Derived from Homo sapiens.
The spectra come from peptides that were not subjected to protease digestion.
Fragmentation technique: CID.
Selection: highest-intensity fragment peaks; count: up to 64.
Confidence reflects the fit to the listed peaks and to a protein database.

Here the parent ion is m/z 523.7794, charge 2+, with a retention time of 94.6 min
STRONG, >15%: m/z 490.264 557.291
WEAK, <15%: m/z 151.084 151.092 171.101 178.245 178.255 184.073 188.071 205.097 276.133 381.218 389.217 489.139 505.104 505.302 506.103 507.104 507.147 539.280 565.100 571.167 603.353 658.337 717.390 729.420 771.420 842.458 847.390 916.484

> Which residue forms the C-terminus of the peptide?
Tryptophan, W.

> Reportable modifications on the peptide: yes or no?
No, none to report.

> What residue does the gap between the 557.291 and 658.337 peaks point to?
Gap of 101.046 observed, consistent with residue mass 101.048 for threonine (T).

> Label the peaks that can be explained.
| m/z | ion |
|---|---|
| 205.097 | y1 |
| 276.133 | y2 |
| 389.217 | y3 |
| 490.264 | y4 |
| 539.280 | b6-H2O |
| 557.291 | b6 |
| 603.353 | y5 |
| 658.337 | b7 |
| 717.390 | y7 |
| 771.420 | b8 |
| 842.458 | b9 |

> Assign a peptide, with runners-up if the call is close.
- SEIGGITIAW | 99%

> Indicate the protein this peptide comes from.
Signal transducer and activator of transcription 5A (STAT5A, P42229), residues 622 to 631 (not unique: other genes encoding it, 1).

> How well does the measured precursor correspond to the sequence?
The error is -0.2 ppm relative to the theoretical m/z of 523.7795.

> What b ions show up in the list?
b6, b7, b8 and b9.